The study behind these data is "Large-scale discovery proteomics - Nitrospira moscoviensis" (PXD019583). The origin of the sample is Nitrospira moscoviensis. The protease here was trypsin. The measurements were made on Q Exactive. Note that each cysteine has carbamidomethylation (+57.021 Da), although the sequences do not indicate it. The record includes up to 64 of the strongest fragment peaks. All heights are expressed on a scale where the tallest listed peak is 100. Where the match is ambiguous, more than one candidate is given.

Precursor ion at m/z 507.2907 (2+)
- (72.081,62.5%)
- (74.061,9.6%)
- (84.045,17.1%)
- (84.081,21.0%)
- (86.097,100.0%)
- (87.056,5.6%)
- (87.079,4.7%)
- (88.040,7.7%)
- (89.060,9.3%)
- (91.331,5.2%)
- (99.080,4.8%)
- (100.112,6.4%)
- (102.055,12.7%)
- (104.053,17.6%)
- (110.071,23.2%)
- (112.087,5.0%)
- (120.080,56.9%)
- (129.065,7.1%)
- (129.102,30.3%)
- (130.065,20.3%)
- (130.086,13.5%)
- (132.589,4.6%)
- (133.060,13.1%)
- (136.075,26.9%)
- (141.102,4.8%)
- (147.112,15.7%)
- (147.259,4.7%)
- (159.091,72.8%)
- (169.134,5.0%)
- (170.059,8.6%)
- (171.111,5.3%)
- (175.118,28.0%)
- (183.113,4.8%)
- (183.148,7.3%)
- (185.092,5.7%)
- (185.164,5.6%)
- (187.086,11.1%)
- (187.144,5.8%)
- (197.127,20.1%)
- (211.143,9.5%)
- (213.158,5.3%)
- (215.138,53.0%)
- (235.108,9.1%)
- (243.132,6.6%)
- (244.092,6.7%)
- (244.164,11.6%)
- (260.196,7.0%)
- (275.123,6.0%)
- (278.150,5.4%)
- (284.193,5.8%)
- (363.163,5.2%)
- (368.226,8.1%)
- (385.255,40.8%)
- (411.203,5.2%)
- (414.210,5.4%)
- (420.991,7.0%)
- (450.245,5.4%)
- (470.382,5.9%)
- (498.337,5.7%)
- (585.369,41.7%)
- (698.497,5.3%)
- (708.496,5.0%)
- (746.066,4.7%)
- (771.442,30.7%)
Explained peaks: immonium E-H2O = 84.045; immonium L/I = 86.097; a1 = 102.055; immonium R-NH3 = 112.087; immonium W = 159.091; y1 = 175.118; int IP-CO = 183.148; int IP = 211.143; a2 = 215.138; b2 = 243.132; y3-NH3 = 368.226; y3 = 385.255; b3-H2O = 411.203; y4 = 498.337; y5 = 585.369; y6 = 771.442
Candidate sequences: {"ELWSIPIR": "firm"}
Mods: none
Chemical formula: C48H76N12O12
Matched intensity: 45%
Neutral mass: 1012.567 Da
Order not fixed by the main ion series: E1-L2, P6-I7